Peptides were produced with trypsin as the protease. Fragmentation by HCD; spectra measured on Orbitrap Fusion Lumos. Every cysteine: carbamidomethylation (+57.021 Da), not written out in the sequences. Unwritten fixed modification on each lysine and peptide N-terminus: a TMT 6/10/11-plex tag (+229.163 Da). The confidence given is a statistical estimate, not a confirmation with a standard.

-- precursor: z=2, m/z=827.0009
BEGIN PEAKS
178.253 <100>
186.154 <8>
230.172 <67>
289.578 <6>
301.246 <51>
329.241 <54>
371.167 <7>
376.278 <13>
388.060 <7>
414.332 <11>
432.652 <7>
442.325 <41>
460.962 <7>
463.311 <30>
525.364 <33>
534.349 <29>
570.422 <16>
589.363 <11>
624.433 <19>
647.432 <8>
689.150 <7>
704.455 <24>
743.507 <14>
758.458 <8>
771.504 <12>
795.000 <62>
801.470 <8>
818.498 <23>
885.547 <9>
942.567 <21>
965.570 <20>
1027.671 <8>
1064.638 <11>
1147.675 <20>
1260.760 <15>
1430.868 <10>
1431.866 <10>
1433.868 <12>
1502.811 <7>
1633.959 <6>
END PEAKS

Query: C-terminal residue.
Lysine, written K.

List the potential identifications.
VLM[Oxidation]VFNGIASK, 99%

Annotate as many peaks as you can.
230.17  tag ion
301.25  a1
329.24  b1
376.28  y1
414.33  a2
442.33  b2
463.31  y2
525.36  b3-CH4SO
534.35  y3
589.36  b3
624.43  b4-CH4SO
647.43  y4
704.46  y5
771.50  b5-CH4SO
795.00  precursor-CH4SO++
801.47  y6-NH3
818.50  y6
885.55  b6-CH4SO
942.57  b7-CH4SO
965.57  y7
1064.64  y8
1147.68  y9-CH4SO
1260.76  y10-CH4SO